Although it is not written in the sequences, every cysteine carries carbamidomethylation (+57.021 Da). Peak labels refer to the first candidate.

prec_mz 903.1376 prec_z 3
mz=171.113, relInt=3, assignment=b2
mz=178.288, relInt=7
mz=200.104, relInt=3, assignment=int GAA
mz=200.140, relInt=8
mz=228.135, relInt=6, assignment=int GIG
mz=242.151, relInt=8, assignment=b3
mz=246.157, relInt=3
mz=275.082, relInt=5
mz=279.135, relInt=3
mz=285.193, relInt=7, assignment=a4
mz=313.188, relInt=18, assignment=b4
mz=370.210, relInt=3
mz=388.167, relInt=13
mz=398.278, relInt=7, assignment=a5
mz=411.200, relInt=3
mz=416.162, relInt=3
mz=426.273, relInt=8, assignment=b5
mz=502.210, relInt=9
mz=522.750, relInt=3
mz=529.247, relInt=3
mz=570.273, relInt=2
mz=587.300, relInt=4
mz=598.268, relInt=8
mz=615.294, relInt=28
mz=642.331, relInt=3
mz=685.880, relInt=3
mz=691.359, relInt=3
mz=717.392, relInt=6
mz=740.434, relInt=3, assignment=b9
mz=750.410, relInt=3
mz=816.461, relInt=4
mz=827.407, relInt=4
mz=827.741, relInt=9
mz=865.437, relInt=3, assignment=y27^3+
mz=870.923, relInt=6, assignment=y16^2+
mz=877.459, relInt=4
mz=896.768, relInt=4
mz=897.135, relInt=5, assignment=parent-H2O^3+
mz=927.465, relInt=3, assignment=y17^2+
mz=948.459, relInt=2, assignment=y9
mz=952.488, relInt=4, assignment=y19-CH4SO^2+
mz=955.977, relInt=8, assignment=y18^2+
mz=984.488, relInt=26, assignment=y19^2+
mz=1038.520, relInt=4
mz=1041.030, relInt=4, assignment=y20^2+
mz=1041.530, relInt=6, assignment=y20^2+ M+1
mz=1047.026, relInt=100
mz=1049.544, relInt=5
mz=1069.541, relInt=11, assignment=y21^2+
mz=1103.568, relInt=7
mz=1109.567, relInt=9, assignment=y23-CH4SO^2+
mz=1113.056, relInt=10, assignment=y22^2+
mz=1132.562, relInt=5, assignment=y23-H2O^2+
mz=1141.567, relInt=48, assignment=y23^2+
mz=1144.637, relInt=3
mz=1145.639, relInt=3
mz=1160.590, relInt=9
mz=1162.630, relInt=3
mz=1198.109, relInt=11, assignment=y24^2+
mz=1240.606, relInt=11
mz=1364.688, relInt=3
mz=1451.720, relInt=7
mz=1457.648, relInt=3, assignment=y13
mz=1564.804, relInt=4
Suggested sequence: IGAAIGSGIGGLGLIEENHTSLM(+15.99)NGGPR (90%)
Modifications: oxidation on M23; Error: +5.6 ppm; Matched intensity: 43%; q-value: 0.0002; Protein: 3-oxoacyl-[acyl-carrier-protein] synthase 2 (fabF, P0AAI7); Protein positions: 101-128; Observed mass: 2706.391 Da; Order not fixed by the main ion series: G13-I15, E16-H19, T20-R28

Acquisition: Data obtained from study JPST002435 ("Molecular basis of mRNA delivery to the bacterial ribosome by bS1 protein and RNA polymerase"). In terms of species, the sample is from Escherichia coli. For digestion, trypsin was used. The peptide ions were fragmented by HCD; the mass spectrometer was Orbitrap Fusion Lumos.